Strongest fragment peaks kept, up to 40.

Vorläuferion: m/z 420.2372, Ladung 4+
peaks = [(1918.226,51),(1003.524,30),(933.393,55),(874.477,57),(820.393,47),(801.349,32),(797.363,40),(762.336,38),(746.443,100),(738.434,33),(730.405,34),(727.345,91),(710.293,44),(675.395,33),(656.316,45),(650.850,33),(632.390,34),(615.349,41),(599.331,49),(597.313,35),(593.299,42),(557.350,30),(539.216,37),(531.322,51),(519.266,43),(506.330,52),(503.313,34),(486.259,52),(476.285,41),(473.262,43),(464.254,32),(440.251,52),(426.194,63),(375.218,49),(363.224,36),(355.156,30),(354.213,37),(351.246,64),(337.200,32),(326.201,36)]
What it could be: {"LKHPQAEEIEKDIK": "90%"}
Error: +5.9 ppm
Matched intensity: 20%
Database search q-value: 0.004
From protein: Envoplakin (EVPL, Q92817)
Organism: Homo sapiens
Annotation:
* 351.246 = a3
* 375.218 = y3
* 476.285 = b4
* 503.313 = y4
* 593.299 = y10-17^2
* 675.395 = b6
* 874.477 = y7
* 1003.524 = y8

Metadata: The sample derives from Homo sapiens. The peptides come from proteins digested with trypsin. Spectra were acquired on timsTOF Pro 2.